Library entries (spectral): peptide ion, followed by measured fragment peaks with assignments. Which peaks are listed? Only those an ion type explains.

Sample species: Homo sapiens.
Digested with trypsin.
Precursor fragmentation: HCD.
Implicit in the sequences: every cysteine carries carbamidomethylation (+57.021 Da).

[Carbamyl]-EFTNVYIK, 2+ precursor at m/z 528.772
102.055[70] [E immonium]  120.081[41] [F immonium]  129.102[11] [y1-H2O]  130.086[17] [y1-NH3]  136.075[4] [Y immonium]  145.061[67] [a1]  147.113[41] [y1]  173.056[100] [b1]  214.118[4] [internal NV]  216.098[7] [internal TN]
221.128[4] [internal FT-CO]  231.113[11] [internal FT-H2O]  249.123[13] [internal FT]  260.197[17] [y2]  315.166[9] [internal TNV]  320.124[9] [b2]  363.166[4] [internal FTN]  369.213[3] [y6 2+]  377.182[5] [internal NVY]  403.162[3] [b3-H2O]
421.171[2] [b3]  423.260[27] [y3]  433.742[4] [y7-H2O 2+]  462.235[6] [internal FTNV]  478.230[5] [internal TNVY]  517.205[3] [b4-H2O]  522.329[13] [y4]  535.214[2] [b4]  619.346[3] [y5-NH3]  634.282[4] [b5]
636.372[23] [y5]  737.419[43] [y6]  866.477[5] [y7-H2O]  884.488[53] [y7]
Confidence: firm